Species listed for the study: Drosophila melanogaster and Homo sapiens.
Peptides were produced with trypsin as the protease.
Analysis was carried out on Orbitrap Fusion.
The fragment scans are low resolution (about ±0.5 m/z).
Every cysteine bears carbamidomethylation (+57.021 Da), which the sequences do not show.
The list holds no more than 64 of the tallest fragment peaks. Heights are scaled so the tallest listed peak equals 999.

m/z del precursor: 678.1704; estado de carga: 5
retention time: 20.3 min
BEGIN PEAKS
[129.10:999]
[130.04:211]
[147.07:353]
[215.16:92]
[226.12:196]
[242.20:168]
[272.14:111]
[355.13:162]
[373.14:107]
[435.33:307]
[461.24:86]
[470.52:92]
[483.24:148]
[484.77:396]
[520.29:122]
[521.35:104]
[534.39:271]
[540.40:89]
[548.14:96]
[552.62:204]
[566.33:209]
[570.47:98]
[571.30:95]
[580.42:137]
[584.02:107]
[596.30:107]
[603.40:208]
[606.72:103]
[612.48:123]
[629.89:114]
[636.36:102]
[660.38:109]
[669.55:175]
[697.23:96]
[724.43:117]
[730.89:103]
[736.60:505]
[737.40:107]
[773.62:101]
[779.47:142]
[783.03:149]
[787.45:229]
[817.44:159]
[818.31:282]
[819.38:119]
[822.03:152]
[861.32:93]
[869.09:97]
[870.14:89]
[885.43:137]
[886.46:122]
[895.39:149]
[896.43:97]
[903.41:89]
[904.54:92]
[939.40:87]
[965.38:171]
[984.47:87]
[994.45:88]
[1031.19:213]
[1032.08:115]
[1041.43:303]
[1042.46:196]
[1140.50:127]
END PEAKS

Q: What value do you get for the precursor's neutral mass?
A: 3385.816 Da; that is (m/z − 1.00728) times 5.

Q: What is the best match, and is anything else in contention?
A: LKPQEQLTLEPYERDHAVVVGVYRPPPKQ, probability 99%

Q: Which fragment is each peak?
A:
mz,ion
129.10,y1-H2O
147.07,y1
242.20,b2
566.33,y5
596.30,b5
724.43,b6
736.60,y19+++
783.03,b20+++
817.44,y21+++
885.43,y7
984.47,y8
1041.43,y9
1042.46,y9 isotope
1140.50,y10

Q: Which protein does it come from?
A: rRNA 2'-O-methyltransferase fibrillarin (Fib, Q9W1V3, Drosophila melanogaster), residues 316 to 344.